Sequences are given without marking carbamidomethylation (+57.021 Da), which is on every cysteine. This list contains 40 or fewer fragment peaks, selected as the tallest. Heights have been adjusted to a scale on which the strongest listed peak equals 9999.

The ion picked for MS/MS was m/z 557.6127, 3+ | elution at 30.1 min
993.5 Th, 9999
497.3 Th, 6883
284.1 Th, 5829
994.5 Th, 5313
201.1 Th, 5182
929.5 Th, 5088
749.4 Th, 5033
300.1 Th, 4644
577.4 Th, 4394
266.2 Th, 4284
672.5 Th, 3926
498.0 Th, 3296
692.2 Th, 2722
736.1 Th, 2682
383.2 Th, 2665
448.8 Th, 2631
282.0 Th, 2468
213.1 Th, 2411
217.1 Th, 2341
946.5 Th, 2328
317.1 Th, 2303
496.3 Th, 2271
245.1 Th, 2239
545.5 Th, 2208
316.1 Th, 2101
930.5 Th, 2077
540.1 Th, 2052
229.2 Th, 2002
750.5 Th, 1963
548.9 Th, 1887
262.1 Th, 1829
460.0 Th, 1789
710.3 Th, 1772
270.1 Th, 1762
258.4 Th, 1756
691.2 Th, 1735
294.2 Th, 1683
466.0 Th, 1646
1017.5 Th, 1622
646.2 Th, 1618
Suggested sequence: SLDTTCPM[Oxidation]GPVLVHK - 99%
Chemical formula: C71H119N19O23S2
Intensity explained: 50%
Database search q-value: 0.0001
Source protein: Oxaloacetate tautomerase YisK (yisK, O06724)
Ion assignments: 201.1 b2; 266.2 y2-H2O; 284.1 y2; 316.1 b3; 383.2 y3; 448.8 y8^2+; 496.3 y4; 497.3 y9^2+; 577.4 y10^2+; 736.1 y13^2+; 749.4 y7; 750.5 y7 M+1; 993.5 y9; 994.5 y9 M+1

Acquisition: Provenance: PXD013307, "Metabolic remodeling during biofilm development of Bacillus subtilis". The sample was sourced from Bacillus subtilis subsp. subtilis NCIB 3610 = ATCC 6051 = DSM 10. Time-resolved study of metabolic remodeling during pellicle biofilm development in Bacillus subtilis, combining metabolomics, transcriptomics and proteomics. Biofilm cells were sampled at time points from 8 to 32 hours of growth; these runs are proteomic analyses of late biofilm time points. Recorded for this sample: strain: NCIB 3610; material: pellicle biofilm cells; time: 28 h. Proteolysis: trypsin. Fragmentation type: HCD. Fragments were measured at unit resolution, so match them within 0.5 m/z.